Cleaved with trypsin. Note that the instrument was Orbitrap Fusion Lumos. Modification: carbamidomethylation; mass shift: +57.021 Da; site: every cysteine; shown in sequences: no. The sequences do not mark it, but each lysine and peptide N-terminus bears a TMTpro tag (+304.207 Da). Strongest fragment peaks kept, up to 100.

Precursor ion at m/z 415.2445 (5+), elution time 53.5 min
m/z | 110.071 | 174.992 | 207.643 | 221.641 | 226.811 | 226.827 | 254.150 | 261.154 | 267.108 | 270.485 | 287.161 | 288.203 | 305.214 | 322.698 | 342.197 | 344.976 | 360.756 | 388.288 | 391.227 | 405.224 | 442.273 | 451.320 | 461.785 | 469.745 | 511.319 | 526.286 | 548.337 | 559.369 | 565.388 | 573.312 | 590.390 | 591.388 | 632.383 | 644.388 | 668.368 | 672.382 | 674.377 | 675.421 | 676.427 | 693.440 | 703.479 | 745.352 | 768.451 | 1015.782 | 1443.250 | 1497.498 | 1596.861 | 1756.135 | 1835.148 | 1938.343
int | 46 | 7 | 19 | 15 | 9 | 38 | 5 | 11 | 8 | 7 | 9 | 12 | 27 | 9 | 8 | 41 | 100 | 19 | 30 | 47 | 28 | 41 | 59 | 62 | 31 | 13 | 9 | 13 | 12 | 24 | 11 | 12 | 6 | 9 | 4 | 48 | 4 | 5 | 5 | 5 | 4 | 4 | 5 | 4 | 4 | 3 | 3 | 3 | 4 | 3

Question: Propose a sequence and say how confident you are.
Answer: HMVHELVSN(deam)LRK (confidence 0.98)

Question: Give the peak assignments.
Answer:
360.76 y3++
469.75 b5++
461.79 y5++
672.38 b3
405.22 b4++
110.07 H immonium
451.32 y1
511.32 y6++
442.27 b1
305.21 intact tag
573.31 b2
221.64 b1++
526.29 b6++
590.39 y2-NH3
287.16 b2++
644.39 a3
267.11 internal HE
270.49 b4+++
632.38 y8++
703.48 y3-NH3

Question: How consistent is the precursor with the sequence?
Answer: Calculated m/z: 415.2444; error: +0.2 ppm.

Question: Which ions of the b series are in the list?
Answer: b1, b2, b3, b4, b5 and b6.

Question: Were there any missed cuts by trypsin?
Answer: 1 altogether: after R11.

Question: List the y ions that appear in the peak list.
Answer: y1, y3, y5, y6 and y8.